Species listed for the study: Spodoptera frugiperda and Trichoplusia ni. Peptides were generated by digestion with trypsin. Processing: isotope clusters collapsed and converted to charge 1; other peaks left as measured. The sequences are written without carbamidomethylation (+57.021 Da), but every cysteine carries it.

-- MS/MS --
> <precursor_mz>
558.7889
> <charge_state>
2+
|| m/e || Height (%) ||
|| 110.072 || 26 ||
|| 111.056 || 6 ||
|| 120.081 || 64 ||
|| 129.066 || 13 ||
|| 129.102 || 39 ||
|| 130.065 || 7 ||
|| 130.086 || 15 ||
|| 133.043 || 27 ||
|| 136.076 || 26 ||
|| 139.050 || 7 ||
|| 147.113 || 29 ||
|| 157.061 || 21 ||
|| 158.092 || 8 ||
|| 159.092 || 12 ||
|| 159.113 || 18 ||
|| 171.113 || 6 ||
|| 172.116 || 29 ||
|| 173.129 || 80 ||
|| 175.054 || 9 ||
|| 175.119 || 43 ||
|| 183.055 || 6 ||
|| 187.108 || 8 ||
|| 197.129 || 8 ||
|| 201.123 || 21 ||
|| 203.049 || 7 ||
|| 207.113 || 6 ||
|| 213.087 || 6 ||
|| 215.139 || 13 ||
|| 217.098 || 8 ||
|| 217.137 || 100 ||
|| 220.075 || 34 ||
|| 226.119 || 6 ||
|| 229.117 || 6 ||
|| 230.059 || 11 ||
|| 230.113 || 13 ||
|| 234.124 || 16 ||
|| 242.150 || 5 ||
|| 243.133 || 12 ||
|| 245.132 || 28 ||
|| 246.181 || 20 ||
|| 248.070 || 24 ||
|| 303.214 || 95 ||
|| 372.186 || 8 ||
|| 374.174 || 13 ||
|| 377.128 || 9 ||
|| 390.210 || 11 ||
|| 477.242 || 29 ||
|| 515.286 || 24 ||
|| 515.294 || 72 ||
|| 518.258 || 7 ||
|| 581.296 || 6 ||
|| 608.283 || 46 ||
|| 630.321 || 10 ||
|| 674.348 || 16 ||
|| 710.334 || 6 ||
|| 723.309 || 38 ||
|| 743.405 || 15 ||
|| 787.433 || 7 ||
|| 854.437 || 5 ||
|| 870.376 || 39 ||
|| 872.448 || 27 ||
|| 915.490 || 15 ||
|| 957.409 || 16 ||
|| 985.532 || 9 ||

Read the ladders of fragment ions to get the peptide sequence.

Converting the precursor at m/z 558.7889 (2+) to neutral mass gives 1115.563 Da.

In the y series, reading runs from the C-terminus and begins at water plus a proton (19.018):
y1 175.119: +156.101 = R
y2 303.214: +128.095 = K
y4 515.294: +212.080 = possibly D + P
y5 630.321: +115.027 = D
y6 743.405: +113.084 = L/I
y7 872.448: +129.043 = E
y8 985.532: +113.084 = L/I
Last y -> MH+ (whole peptide): 131.04 = M

Beginning at a proton (1.007), read the b ions from the N-terminus:
b2 245.132: +244.125 = possibly F + P, or L/I + M
b3 374.174: +129.042 = E

The steps fix MLELD[212.080]KR, where a mass stands for residues that they leave open. Read L as L or I.

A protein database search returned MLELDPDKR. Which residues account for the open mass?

PD weighs 212.080, for the gap of 212.080.
Whole peptide: calculated 1115.564 Da, measured 1115.563.

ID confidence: 99%
Annotation: y1-NH3 158.092; y1 175.119; a2 217.137; b2 245.132; y2 303.214; b3 374.174; y4 515.294; y5 630.321; y6 743.405; y7-H2O 854.437; y7 872.448; y8 985.532